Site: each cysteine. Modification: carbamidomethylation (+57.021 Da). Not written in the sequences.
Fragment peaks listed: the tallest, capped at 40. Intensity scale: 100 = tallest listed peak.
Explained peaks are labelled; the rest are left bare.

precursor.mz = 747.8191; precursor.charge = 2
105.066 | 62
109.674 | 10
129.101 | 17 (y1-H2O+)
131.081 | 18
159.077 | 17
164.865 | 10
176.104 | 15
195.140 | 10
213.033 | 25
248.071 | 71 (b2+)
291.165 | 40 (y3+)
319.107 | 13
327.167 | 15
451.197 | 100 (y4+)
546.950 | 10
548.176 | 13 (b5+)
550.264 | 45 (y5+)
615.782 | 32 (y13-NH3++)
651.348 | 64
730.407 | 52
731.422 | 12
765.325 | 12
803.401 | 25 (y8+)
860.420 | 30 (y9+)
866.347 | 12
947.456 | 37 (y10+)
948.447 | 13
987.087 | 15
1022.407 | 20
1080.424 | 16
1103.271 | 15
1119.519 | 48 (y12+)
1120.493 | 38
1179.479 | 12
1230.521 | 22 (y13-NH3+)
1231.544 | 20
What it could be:
1. SCQGDSGGPVVCSGK, 99%
Modified residues: only the fixed ones | Precursor mass error: -0.2 ppm | Cleavages seen: 8 of 14 | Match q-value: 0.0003 | Source protein: Serine protease 1 (PRSS1, P00760) | Position in protein: 195-209 | Termini: one end was not made by the enzyme | Residues the ladder does not order: S1-C2, G4-D5, G8-V10, S13-K15

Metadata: The specimen is from Mus musculus. Conditions of this sample: material: retina; genotype: wild type; health: healthy; time: postnatal day 38; setting: dark rearing to postnatal day 28, then cyclic light rearing for 9 days; sex: female. The proteins had been digested by trypsin. Instrument: Q Exactive (fragmentation by HCD).